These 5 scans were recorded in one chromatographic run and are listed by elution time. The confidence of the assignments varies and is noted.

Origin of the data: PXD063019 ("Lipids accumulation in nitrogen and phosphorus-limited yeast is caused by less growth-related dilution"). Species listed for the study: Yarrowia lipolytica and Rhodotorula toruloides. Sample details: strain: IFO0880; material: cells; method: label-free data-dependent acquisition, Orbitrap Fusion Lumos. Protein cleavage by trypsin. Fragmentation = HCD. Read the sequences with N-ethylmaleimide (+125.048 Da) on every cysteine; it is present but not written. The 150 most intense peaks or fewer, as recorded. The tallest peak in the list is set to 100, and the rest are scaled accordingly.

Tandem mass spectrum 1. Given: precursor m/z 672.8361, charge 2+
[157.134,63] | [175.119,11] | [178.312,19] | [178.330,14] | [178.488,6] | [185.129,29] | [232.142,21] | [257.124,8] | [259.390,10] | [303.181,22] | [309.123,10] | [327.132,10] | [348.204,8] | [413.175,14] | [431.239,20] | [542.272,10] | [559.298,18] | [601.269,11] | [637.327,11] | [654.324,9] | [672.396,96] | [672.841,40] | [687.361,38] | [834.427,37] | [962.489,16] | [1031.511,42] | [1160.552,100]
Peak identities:
  157.134 a2
  175.119 y1
  185.129 b2
  232.142 y2
  303.181 y3
  309.123 internal ES[Dehydrated]Q-H2O
  327.132 internal ES[Dehydrated]Q
  431.239 y4
  542.272 y5-NH3
  559.298 y5
  637.327 y11²⁺
  672.841 p²⁺
  687.361 y6
  834.427 y7
  962.489 y8
  1031.511 y9
  1160.552 y10
Call: ALES[Dehydrated]QFQQQAGR
Reliability: 90%
PTMs: dehydration on S4
Share of listed intensity explained: 72%
Observed mass: 1343.658 Da
Residues the ladder does not order: none

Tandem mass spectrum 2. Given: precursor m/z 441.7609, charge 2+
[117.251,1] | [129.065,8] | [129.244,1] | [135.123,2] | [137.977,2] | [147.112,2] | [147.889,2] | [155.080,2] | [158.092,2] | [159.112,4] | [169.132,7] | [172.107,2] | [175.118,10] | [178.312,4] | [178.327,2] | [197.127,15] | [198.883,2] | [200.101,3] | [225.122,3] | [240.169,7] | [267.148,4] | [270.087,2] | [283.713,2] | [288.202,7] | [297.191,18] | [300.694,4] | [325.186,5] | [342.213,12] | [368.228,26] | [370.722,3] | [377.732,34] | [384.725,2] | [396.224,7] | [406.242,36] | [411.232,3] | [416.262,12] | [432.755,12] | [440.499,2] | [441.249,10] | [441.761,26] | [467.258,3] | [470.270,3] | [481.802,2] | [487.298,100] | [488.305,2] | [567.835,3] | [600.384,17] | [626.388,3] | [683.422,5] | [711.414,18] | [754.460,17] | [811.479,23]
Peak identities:
  129.065 b2
  155.080 internal AT[Dehydrated]
  158.092 y1-NH3
  169.132 internal T[Dehydrated]I-CO
  172.107 a3
  175.118 y1
  197.127 internal T[Dehydrated]I
  200.101 b3
  288.202 y2
  300.694 y5²⁺
  325.186 internal GAT[Dehydrated]I
  342.213 y6²⁺
  368.228 a5
  377.732 y7²⁺
  396.224 b5
  406.242 y8²⁺
  416.262 y3
  432.755 p-H2O²⁺
  441.761 p²⁺
  467.258 b6
  470.270 y4-NH3
  487.298 y4
  488.305 y4 isotope
  600.384 y5
  683.422 y6
  754.460 y7
  811.479 y8
Call: AGAT[Dehydrated]IAQIR
Reliability: 90%
PTMs: dehydration on T4
Share of listed intensity explained: 79%
Observed mass: 881.507 Da
Residues the ladder does not order: none

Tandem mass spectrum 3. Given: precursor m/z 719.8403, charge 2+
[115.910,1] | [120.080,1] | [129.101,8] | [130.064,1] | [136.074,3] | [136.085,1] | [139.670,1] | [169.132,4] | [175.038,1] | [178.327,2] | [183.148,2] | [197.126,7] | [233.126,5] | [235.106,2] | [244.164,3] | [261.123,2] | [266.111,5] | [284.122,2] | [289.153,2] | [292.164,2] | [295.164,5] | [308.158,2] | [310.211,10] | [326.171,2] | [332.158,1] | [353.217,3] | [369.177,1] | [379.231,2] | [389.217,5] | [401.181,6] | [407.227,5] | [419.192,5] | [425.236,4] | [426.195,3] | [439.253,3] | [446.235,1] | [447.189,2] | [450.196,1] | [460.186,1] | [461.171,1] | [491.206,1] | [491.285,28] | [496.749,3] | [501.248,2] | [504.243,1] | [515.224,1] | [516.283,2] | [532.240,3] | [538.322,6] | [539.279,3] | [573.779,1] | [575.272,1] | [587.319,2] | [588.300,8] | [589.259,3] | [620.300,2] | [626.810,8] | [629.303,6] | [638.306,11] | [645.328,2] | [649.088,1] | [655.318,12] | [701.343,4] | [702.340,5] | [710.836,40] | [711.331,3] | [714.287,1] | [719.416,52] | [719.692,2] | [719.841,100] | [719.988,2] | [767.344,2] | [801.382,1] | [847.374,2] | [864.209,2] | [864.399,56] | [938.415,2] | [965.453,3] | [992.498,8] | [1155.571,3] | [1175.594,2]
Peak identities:
  136.074 imm Y
  261.123 internal PY
  266.111 b3-H2O
  284.122 b3
  292.164 internal YK
  389.217 internal PYK
  419.192 a4
  447.189 b4
  496.749 y7²⁺
  501.248 y3
  575.272 b5
  620.300 b10-H2O²⁺
  626.810 y9²⁺
  629.303 b10²⁺
  638.306 y4
  655.318 y10²⁺
  710.836 p-H2O²⁺
  719.841 p²⁺
  767.344 y5
  801.382 b7
  847.374 y6-NH3
  864.399 y6
  992.498 y7
  1155.571 y8
Call: EGPYKPEHYRY
Reliability: 99%
PTMs: none
Share of listed intensity explained: 55%
Observed mass: 1437.666 Da
Termini: one end was not made by the enzyme
Residues the ladder does not order: Y9-R10

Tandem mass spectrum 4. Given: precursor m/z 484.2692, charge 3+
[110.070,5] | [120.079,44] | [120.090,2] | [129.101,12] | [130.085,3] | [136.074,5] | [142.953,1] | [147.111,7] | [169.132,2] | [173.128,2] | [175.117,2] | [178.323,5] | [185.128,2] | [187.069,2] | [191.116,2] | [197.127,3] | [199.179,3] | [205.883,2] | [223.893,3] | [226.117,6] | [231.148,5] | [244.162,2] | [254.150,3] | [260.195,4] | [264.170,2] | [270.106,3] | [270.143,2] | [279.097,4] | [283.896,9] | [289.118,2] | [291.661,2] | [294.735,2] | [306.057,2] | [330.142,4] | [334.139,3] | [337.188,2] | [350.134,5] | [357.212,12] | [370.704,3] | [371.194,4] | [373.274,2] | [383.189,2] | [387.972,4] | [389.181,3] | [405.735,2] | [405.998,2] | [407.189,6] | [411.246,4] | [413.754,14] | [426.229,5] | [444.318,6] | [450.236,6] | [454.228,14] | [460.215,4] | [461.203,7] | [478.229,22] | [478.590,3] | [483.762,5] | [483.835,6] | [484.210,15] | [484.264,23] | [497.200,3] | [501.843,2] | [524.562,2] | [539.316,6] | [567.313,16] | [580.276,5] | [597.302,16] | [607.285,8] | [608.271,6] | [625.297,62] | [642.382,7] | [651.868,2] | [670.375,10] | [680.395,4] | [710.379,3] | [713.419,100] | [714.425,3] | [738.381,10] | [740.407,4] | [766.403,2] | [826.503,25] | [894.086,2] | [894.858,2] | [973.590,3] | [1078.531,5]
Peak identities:
  120.079 imm F
  129.101 y1-H2O
  130.085 y1-NH3
  136.074 imm Y
  147.111 y1
  185.128 internal LA
  187.069 internal DA
  254.150 internal LAS[Dehydrated]
  260.195 y2
  264.170 a2
  270.106 internal AS[Dehydrated]E
  279.097 internal YD
  334.139 internal DAF
  350.134 internal YDA
  357.212 y7²⁺
  383.189 internal LAS[Dehydrated]E
  389.181 b3-H2O
  407.189 b3
  413.754 y8²⁺
  444.318 y4
  450.236 a4
  460.215 b4-H2O
  461.203 b4-NH3
  478.229 b4
  478.590 p-NH3³⁺
  497.200 internal YDAF
  597.302 a5
  607.285 b5-H2O
  608.271 b5-NH3
  625.297 b5
  642.382 y6
  713.419 y7
  714.425 y7 isotope
  738.381 b6
  826.503 y8
Call: KYDAFLAS[Dehydrated]EALIK
Reliability: 50%
Other contenders: KYDAFLASE[Dehydrated]ALIK, probability 40%
Observed mass: 1449.786 Da

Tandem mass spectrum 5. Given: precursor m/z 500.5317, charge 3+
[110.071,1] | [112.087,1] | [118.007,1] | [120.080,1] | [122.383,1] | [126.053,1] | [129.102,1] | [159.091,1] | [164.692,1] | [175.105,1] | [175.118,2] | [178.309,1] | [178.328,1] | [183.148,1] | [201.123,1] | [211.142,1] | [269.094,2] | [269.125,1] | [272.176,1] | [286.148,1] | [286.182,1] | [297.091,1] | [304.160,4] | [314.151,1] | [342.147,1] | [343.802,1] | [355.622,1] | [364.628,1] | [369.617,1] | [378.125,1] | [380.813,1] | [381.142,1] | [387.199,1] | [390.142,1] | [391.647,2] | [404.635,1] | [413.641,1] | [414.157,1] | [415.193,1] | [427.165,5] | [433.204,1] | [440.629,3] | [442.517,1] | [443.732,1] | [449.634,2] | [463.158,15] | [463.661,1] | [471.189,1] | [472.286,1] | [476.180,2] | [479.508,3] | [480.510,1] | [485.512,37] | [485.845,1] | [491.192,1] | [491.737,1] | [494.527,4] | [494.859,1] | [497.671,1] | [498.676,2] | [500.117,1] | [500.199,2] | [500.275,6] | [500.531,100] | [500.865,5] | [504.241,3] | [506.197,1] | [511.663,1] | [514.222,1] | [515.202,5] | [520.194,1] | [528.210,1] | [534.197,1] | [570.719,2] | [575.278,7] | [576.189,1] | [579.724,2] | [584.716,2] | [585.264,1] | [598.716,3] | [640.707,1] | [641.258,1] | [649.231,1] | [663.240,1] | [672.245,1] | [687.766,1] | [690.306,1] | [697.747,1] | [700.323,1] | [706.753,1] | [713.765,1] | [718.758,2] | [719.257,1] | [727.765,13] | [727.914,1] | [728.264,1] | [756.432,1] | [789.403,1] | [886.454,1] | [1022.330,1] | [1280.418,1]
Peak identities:
  112.087 imm R-NH3
  175.118 y1
  286.148 y2-H2O
  304.160 y2
  314.151 a2
  342.147 b2
  343.802 y9³⁺
  355.622 y6-H2O²⁺
  364.628 y6²⁺
  415.193 y3-H2O
  433.204 y3
  471.189 b3
  494.527 p-H2O³⁺
  494.859 p-H2O³⁺ isotope
  500.531 p³⁺
  500.865 p³⁺ isotope
  504.241 y4
  506.197 y9-H2O²⁺
  515.202 y9²⁺
  528.210 b4
  570.719 y10-H2O²⁺
  575.278 y5
  579.724 y10²⁺
Call: CIEGMIDAAEER + a calcium ion in place of two protons (+37.947 Da) (site open)
Reliability: 90%
Observed mass: 1498.573 Da